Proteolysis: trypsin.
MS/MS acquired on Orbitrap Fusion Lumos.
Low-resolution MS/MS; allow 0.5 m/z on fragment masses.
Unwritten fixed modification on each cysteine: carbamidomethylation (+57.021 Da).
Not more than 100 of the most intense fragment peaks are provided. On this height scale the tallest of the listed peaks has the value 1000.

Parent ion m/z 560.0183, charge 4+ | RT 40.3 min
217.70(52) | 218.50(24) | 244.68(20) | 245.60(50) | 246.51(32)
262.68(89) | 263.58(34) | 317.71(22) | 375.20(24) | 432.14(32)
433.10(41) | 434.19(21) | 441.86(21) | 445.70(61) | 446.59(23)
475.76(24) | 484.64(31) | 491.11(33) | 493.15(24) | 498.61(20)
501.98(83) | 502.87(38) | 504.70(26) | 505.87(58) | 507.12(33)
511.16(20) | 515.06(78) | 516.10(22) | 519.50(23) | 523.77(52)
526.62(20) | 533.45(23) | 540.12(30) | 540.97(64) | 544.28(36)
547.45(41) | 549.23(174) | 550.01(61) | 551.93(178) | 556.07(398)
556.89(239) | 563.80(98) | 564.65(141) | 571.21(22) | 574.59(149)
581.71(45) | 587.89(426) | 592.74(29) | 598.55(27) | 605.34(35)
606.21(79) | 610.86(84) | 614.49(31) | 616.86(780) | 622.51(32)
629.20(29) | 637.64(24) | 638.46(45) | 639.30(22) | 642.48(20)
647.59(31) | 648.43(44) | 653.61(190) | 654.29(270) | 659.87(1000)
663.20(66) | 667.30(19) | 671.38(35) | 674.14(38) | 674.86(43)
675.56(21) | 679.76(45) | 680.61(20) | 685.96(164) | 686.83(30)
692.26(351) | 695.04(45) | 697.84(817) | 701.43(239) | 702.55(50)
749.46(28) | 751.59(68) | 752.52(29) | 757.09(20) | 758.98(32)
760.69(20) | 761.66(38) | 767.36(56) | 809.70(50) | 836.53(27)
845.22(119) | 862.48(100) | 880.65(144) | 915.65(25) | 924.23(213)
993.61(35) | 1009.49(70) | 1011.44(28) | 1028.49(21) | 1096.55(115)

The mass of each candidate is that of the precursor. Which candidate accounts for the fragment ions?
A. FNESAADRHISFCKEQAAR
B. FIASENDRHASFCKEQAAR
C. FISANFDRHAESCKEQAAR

The answer is FNESAADRHISFCKEQAAR, option A. Matched b and y ion counts: 25 for A, 15 for B and 14 for C.

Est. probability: 99%
Peak identities: [(574.59, "y5"), (862.48, "y7"), (1009.49, "y8"), (1096.55, "y9"), (501.98, "y12+++"), (845.22, "y14++"), (563.80, "y14+++"), (880.65, "y15++"), (924.23, "y16++"), (549.23, "b5"), (1028.49, "b9")]